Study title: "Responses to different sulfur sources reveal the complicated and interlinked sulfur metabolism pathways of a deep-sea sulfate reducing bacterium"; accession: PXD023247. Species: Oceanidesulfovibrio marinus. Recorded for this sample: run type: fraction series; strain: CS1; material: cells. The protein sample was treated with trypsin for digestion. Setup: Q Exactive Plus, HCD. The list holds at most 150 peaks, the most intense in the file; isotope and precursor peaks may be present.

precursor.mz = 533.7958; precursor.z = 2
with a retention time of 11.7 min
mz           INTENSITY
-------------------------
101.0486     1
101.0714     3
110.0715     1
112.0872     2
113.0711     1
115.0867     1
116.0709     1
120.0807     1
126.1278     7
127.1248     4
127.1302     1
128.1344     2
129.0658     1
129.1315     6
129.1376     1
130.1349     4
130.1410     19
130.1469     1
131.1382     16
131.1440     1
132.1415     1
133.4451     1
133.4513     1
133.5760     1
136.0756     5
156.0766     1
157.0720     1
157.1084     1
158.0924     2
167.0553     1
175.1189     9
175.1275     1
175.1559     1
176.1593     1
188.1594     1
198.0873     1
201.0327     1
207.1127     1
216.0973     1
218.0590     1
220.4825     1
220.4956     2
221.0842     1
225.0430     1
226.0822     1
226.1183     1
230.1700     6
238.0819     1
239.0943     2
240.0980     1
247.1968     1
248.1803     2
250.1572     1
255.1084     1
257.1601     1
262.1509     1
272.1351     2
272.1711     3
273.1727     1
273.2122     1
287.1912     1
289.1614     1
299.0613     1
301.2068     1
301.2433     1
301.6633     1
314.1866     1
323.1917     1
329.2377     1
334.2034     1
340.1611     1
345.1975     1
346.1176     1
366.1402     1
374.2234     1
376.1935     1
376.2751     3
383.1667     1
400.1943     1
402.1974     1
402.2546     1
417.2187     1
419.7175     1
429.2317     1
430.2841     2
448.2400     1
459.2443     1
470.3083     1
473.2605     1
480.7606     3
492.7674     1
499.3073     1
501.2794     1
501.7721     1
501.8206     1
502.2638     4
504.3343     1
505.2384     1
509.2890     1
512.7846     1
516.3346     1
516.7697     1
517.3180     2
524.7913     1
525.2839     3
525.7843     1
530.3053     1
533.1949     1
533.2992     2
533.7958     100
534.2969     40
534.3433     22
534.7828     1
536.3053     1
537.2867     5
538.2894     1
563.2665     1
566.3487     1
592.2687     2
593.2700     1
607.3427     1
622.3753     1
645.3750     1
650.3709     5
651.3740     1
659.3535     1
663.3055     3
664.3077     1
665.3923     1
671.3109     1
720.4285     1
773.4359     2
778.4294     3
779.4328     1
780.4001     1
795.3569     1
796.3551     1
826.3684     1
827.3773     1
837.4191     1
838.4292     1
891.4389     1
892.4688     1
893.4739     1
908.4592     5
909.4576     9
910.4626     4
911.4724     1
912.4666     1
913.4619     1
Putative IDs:
#1 [+229.1629]-GSYIQNR (99%)
PTMs: a TMT 6/10/11-plex tag on the N-terminus; Chemical formula: C43[13C]4H76N13[15N]O14; Mass error: +0.0 ppm; Intensity explained: 66%; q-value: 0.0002; Measured neutral mass: 1065.577 Da; Order not shown by the fragments: none
Identified fragments:
mz,ion
175.12,y1
289.16,y2
417.22,y3
530.31,y4
780.40,y6
287.19,b1
374.22,b2
537.29,b3
650.37,b4
778.43,b5
892.47,b6
157.11,y1-H2O
158.09,y1-NH3
272.14,y2-NH3
400.19,y3-NH3
509.29,a3
622.38,a4
524.79,parent-H2O²⁺
525.28,parent-NH3²⁺
533.80,parent²⁺
101.07,immonium Q
112.09,immonium R-NH3
136.08,immonium Y
230.17,intact tag
126.13,reporter ion
127.12,reporter ion
127.13,reporter ion
128.13,reporter ion
129.13,reporter ion
129.14,reporter ion
130.13,reporter ion
130.14,reporter ion
130.15,reporter ion
131.14,reporter ion
131.14,reporter ion
132.14,reporter ion iso1
525.78,parent-NH3²⁺ iso1
534.30,parent²⁺ iso1
538.29,b3 iso1
651.37,b4 iso1
779.43,b5 iso1
893.47,b6 iso1